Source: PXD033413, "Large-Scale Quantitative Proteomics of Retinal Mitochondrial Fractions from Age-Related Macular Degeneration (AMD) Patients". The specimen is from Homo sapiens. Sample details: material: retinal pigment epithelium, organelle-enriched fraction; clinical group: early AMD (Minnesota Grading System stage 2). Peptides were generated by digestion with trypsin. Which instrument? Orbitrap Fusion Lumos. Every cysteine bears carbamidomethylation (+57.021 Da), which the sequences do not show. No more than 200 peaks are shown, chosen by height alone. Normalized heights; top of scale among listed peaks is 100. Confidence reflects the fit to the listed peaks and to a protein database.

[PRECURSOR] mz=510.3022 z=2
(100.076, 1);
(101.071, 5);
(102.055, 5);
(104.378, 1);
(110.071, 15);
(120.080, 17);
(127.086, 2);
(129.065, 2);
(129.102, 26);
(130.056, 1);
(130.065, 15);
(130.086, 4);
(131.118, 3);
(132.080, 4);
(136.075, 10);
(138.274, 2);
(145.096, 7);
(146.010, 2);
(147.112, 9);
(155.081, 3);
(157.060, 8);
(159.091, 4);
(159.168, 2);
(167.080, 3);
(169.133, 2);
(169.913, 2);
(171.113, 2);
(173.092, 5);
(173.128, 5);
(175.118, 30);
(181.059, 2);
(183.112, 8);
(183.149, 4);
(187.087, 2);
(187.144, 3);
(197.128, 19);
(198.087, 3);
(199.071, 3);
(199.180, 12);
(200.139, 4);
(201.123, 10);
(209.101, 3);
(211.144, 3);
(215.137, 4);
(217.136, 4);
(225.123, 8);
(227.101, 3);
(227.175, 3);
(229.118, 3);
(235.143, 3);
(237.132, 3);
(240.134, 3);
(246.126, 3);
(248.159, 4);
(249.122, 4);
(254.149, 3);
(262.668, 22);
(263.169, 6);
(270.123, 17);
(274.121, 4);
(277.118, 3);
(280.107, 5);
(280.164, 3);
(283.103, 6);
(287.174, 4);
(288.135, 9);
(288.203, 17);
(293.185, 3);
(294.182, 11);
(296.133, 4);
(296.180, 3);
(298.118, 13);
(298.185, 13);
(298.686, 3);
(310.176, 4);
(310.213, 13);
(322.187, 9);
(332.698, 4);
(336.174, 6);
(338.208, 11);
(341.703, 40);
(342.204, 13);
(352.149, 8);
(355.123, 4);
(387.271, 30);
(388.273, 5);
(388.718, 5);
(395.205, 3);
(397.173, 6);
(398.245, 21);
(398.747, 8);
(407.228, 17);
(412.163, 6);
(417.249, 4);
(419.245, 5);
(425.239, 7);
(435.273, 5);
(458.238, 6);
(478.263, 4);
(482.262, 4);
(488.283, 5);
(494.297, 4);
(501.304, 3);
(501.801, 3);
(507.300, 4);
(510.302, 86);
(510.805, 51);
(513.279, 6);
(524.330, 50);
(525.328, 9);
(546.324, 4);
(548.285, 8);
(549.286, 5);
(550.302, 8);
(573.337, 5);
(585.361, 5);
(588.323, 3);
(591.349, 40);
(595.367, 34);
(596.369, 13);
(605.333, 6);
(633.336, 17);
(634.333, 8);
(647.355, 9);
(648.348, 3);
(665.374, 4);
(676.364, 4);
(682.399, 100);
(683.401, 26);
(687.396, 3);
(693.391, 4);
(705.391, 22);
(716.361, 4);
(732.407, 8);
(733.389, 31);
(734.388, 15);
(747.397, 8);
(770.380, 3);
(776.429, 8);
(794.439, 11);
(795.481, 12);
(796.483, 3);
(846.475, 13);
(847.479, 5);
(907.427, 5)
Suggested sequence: [Gln->pyro-Glu]-QLISAHVLR
ID confidence: 99%
Mods: cyclisation to pyroglutamate on the N-terminus | Elemental formula: C46H78N14O12 | Calculated monoisotopic mass: 1018.5924 Da | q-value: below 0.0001 | Protein: E3 ubiquitin-protein ligase UBR4 (UBR4, Q5T4S7) | Location: 1887-1895 | Precursor neutral mass: 1018.590 Da | Residues the ladder does not order: Q1-L2
Peak annotations:
- 101.071: imm(Q)
- 110.071: imm(H)
- 173.128: internal-IS-CO
- 175.118: y1
- 183.112: internal-IS-H2O
- 197.128: a2
- 199.180: internal-LI-CO
- 201.123: internal-IS
- 209.101: internal-AH
- 225.123: b2
- 227.175: internal-LI
- 262.668: y4^2
- 263.169: y4^2 M+1
- 288.203: y2
- 296.133: internal-SAH
- 298.185: y5^2
- 298.686: y5^2 M+1
- 310.213: a3
- 332.698: y6-H2O^2
- 338.208: b3
- 341.703: y6^2
- 342.204: y6^2 M+1
- 387.271: y3
- 388.273: y3 M+1
- 395.205: internal-SAHV
- 398.245: y7^2
- 398.747: y7^2 M+1
- 407.228: b4-H2O
- 425.239: b4
- 478.263: b5-H2O
- 507.300: y4-NH3
- 510.302: p^2
- 510.805: p^2 M+1
- 524.330: y4
- 595.367: y5
- 596.369: y5 M+1
- 633.336: b6
- 634.333: b6 M+1
- 665.374: y6-NH3
- 682.399: y6
- 683.401: y6 M+1
- 732.407: b7
- 795.481: y7
- 796.483: y7 M+1